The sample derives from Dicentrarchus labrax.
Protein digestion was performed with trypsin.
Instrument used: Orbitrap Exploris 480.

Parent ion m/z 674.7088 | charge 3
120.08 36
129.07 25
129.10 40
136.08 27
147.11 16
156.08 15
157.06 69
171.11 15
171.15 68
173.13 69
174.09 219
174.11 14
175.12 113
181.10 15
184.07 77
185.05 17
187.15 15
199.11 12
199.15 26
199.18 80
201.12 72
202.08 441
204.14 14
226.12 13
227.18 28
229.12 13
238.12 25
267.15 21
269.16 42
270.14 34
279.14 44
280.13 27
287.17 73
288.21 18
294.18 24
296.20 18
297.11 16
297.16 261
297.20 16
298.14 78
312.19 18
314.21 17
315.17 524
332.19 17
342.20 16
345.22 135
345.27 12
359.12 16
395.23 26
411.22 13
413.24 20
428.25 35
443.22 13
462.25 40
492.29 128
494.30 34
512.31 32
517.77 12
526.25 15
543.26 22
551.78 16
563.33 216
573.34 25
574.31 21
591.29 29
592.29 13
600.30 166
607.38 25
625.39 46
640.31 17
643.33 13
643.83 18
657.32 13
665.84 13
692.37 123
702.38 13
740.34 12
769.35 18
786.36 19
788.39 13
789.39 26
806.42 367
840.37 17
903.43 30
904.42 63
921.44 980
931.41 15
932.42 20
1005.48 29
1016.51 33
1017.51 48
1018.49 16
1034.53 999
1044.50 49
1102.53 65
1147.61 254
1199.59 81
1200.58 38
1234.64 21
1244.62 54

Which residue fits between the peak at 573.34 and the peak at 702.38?
gap=129.04; residue=glutamate (E); residue mass=129.04

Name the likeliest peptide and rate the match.
VVPTLTVLPPSSEELQQGK - near certain

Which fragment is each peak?
129.10 [y1-H2O] | 147.11 [y1] | 171.15 [a2] | 199.15 [b2] | 204.14 [y2] | 287.17 [y5++] | 296.20 [b3] | 315.17 [y3-NH3] | 332.19 [y3] | 443.22 [y4-NH3] | 543.26 [y10-NH3++] | 551.78 [y10++] | 573.34 [y5] | 591.29 [y11-H2O++] | 600.30 [y11++] | 702.38 [y6] | 1005.48 [y9] | 1102.53 [y10] | 1199.59 [y11]
Likely co-fragmented peptide: NSLLDNEAFGLR, charge 2, m/z 674.85; its peaks: 175.12 [y1] | 202.08 [b2] | 288.21 [y2] | 345.22 [y3] | 428.25 [b4] | 492.29 [y4] | 563.33 [y5] | 657.32 [b6] | 692.37 [y6] | 786.36 [b7] | 806.42 [y7] | 921.44 [y8] | 1034.53 [y9] | 1147.61 [y10] | 1234.64 [y11]